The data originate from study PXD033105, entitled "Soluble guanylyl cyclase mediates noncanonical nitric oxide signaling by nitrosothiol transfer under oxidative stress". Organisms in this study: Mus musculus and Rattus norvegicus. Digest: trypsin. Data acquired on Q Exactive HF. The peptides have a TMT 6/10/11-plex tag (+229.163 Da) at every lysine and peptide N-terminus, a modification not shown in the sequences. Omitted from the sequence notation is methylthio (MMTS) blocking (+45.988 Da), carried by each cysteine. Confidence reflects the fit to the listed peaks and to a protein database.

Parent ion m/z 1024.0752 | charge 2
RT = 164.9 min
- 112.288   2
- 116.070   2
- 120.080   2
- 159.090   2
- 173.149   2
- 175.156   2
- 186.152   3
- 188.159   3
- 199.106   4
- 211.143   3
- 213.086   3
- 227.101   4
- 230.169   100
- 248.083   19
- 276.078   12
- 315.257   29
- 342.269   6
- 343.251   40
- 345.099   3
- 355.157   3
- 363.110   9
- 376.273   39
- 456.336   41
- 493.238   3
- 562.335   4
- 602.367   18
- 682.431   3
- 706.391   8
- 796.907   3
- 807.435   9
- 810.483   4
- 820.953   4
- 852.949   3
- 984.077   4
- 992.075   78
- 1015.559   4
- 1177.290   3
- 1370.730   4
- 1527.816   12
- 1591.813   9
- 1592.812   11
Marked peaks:
- 376.273: y1
- 562.335: y3
- 706.391: y5
- 807.435: y6
- 1591.813: y13
- 852.949: y14^2+
- 343.251: b1
- 456.336: b2
- 682.431: b4
- 810.483: b5
- 1527.816: y13-CH4SO
- 820.953: y14-CH4SO^2+
- 315.257: a1
- 992.075: parent-CH4SO^2+
- 1015.559: parent-NH3^2+
- 355.157: internal-PEQ
- 230.169: cleaved tag
- 1592.812: y13 iso1
ID: ILPEQGLM[Oxidation]LTGSADK (0.99)
Formula: C84[13C]8H157N19[15N]2O28S
Cleavages seen: 8 of 14
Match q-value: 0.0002
Observed mass: 2046.136 Da
Residues whose order the peaks leave open: P3-E4, G6-L9, G11-S12, A13-D14